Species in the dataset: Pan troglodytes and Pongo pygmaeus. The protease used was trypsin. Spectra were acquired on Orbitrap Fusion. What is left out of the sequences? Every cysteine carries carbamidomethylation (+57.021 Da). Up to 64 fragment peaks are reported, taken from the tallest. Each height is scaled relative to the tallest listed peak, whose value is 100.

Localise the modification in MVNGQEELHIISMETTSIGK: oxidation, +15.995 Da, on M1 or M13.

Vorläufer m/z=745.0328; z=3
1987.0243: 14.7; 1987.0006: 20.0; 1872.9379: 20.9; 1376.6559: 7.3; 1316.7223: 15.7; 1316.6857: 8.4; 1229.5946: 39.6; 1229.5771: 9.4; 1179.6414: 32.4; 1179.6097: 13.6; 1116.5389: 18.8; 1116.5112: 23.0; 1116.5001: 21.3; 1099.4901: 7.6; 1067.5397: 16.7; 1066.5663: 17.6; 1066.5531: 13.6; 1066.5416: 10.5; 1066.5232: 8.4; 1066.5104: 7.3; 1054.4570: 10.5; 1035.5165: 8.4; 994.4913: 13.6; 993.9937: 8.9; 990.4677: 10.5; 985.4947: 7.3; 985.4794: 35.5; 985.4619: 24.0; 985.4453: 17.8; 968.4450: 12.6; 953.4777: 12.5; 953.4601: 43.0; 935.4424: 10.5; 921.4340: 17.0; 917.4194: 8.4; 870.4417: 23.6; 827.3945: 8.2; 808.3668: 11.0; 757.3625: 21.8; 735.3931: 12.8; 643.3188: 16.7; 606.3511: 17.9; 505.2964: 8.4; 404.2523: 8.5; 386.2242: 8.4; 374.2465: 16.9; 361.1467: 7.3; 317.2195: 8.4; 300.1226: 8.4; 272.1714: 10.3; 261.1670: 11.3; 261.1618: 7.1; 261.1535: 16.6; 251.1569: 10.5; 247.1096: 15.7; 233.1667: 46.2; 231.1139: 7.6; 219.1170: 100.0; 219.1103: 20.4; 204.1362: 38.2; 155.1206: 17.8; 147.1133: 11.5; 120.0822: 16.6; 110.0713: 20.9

With the modification at M1, the peptide reads M[Oxidation]VNGQEELHIISMETTSIGK. The evidence from y9 at 953.4601, y11 at 1179.6414 and y17 at 1872.9379 fits M1 and not M13.

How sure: near certain
Interpreted peaks: 110.0713 (imm H); 147.1133 (y1); 204.1362 (y2); 219.1170 (a2); 247.1096 (b2); 317.2195 (y3); 404.2523 (y4); 505.2964 (y5); 606.3511 (y6); 735.3931 (y7); 917.4194 (b8); 935.4424 (y9-H2O); 953.4601 (y9); 985.4794 (y18-NH3 2+); 990.4677 (b9-CH4SO); 993.9937 (y18 2+); 994.4913 (y18 2+ M+1); 1054.4570 (b9); 1066.5416 (y10); 1179.6414 (y11); 1316.6857 (y12); 1872.9379 (y17); 1987.0006 (y18)
Probably mixed in: IFLMDLNEQNPR, charge 2, m/z 745.37; its peaks: 261.1618 (b2); 272.1714 (y2); 374.2465 (b3); 643.3188 (y5); 757.3625 (y6); 870.4417 (y7); 1116.5112 (y9); 1229.5946 (y10)